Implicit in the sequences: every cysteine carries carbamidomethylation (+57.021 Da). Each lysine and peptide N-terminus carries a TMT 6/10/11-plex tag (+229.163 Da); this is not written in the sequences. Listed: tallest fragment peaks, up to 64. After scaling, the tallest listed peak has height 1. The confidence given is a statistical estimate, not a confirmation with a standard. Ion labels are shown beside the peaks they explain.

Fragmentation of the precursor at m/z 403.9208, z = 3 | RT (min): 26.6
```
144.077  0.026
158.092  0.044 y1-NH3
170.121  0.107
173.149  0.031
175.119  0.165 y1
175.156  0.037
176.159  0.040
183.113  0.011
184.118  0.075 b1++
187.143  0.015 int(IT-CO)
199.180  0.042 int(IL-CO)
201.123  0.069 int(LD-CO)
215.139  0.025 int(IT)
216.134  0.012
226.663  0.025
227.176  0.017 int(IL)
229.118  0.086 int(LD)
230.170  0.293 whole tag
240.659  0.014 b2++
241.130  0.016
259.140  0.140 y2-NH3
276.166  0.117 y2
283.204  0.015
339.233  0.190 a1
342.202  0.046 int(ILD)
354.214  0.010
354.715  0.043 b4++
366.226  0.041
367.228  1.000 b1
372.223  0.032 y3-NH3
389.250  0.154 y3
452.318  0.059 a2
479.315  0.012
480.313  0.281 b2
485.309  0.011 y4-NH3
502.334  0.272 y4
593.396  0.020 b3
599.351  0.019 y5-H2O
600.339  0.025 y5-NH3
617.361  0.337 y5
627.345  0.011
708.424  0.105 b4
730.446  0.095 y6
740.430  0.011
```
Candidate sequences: {"HILDLITR": "almost certain, 99%"}
Formula: C52[13C]4H97N14[15N]O14
Calculated monoisotopic mass: 1208.7444 Da
Explained intensity: 90%
Bond coverage: 7 of 7
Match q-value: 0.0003
Measured neutral mass: 1208.741 Da

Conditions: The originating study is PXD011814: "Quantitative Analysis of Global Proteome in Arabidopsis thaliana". Sampled organism(s): Arabidopsis thaliana. Sample conditions: material: seedling. Enzyme: trypsin. Which instrument and fragmentation? Q Exactive and HCD.